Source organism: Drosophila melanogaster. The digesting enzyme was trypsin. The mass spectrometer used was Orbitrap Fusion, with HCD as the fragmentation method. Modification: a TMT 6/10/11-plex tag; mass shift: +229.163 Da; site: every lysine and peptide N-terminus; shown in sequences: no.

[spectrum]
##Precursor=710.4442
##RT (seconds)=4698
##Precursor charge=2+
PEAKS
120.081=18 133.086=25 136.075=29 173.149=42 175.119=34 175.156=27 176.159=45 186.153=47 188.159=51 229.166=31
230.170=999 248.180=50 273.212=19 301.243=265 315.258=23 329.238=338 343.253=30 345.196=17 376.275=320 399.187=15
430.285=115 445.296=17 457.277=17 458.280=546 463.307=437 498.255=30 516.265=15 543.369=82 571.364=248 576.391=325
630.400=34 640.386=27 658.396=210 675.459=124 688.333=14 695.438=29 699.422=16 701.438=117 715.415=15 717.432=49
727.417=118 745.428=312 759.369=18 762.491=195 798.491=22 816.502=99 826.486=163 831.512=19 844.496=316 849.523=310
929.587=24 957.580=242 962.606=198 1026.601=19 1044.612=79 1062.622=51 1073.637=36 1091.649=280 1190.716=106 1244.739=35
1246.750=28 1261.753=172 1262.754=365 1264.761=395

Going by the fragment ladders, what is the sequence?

The precursor at m/z 710.4442, charge 2+, has a neutral mass of 1418.874 Da.

Series: y; read from: C-terminus; start: water plus a proton (19.018):
y1 376.275: +357.257 = K(+229.16)
y2 463.307: +87.032 = S
y3 576.391: +113.084 = L/I
y4 675.459: +99.068 = V
y5 762.491: +87.032 = S
y6 849.523: +87.032 = S
y7 962.606: +113.083 = L/I
y8 1091.649: +129.043 = E
Spacing between the final y ion and MH+: 328.23 = V with the terminal +229.16

b-ion ladder, read starting at the N-terminus, from a single proton (1.007):
b1 329.238: +328.231 = V with the terminal +229.16
b2 458.280: +129.042 = E
b3 571.364: +113.084 = L/I
b4 658.396: +87.032 = S
b5 745.428: +87.032 = S
b6 844.496: +99.068 = V
b7 957.580: +113.084 = L/I
b8 1044.612: +87.032 = S
Step from the final b ion to the whole peptide (MH+ - H2O): 357.26 = K(+229.16)

Sequence matched: VELSSVISK (theoretical mass 1418.875 Da). The masses do not tell L from I, so that choice is not read from the ladders.

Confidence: very strong, 99%
Annotated peaks:
intact tag	230.170
a1	301.243
b1	329.238
y1	376.275
a2	430.285
y2-H2O	445.296
b2	458.280
y2	463.307
a3	543.369
b3	571.364
y3	576.391
a4	630.400
b4-H2O	640.386
b4	658.396
y4	675.459
parent-H2O++	701.438
a5	717.432
b5-H2O	727.417
b5	745.428
y5	762.491
a6	816.502
b6-H2O	826.486
y6-H2O	831.512
b6	844.496
y6	849.523
a7	929.587
b7	957.580
y7	962.606
b8-H2O	1026.601
b8	1044.612
y8-H2O	1073.637
y8	1091.649